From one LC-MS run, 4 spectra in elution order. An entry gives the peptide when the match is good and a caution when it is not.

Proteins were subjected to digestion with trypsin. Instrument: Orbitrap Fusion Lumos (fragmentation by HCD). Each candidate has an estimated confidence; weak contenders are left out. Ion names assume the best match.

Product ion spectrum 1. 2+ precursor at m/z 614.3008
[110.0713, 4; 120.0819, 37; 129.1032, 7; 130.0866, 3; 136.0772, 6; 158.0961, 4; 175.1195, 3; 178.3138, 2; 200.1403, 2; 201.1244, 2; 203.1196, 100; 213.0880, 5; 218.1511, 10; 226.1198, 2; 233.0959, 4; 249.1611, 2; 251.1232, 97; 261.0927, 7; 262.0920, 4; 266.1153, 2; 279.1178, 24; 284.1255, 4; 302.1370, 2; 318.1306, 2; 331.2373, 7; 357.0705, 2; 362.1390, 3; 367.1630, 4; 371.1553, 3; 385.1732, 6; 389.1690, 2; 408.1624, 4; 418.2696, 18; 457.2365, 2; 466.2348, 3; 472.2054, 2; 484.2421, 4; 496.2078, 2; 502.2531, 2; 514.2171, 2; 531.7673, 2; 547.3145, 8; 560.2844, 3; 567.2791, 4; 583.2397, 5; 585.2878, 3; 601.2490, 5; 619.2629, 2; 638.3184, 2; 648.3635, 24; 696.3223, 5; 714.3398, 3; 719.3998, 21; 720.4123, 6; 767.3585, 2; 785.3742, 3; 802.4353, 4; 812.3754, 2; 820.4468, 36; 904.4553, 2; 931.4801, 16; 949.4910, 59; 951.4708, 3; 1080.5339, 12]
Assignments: none
Best match: unknown

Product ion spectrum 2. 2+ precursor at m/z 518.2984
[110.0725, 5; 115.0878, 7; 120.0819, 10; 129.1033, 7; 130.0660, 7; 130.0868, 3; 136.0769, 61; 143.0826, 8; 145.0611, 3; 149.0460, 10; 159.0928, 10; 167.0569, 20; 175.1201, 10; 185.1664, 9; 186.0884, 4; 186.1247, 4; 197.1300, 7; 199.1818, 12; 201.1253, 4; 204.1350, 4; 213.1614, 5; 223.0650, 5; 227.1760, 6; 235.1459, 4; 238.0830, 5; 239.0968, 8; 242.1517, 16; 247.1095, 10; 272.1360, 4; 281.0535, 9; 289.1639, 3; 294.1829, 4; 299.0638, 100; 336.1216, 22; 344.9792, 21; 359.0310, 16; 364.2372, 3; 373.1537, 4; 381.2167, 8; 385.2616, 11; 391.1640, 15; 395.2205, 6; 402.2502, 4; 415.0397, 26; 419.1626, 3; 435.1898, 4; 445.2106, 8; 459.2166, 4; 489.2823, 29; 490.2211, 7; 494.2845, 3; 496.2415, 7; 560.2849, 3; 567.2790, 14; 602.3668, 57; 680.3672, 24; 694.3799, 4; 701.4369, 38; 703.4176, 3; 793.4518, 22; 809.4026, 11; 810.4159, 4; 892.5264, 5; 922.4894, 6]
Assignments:
y1+ +R	175.1201
y3+ +YR	494.2845
y4+ +W	680.3672
y5+ +I	793.4518
b2+ +LQ	242.1517
Y immonium	136.0769
W immonium	159.0928
Best match: LQIWYRR selected as M+1
Chance of being right: 0.35

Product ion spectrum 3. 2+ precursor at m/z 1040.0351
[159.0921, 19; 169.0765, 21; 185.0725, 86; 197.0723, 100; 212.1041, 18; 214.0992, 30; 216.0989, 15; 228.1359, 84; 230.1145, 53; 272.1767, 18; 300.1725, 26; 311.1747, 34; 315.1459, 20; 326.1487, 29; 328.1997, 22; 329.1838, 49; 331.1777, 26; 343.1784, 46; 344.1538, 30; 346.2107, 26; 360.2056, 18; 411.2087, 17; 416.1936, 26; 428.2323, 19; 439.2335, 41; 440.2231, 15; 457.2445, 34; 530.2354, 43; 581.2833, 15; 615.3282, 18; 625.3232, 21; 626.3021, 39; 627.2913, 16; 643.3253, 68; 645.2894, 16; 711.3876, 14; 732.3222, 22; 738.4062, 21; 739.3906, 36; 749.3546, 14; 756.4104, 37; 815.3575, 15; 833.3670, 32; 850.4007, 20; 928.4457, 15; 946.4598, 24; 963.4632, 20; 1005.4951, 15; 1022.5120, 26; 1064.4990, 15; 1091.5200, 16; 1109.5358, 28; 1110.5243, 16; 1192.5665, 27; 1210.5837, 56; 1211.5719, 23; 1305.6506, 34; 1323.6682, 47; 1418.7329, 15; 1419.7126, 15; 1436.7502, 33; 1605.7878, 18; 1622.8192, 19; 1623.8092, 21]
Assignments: none
Best match: unassigned

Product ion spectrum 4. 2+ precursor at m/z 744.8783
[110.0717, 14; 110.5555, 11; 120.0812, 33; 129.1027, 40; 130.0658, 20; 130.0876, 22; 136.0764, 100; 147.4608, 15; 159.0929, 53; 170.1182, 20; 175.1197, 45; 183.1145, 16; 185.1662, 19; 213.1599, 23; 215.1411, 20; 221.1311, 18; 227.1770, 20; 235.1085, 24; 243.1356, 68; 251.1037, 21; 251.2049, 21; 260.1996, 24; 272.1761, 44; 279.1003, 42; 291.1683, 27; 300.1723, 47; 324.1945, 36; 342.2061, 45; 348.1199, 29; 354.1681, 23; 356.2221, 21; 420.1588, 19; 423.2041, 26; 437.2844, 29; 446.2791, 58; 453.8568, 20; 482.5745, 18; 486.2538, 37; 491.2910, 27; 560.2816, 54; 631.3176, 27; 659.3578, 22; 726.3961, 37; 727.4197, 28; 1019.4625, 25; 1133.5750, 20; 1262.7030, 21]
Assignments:
y1+ +R	175.1197
y4+ +EQQ	560.2816
y5+ +A	631.3176
y8+ +EQM	1019.4625
b2+ +LE	243.1356
b3+ +L	356.2221
a2+	215.1411
Best match: LELLEQMAEQQR selected as M+1
Chance of being right: 0.99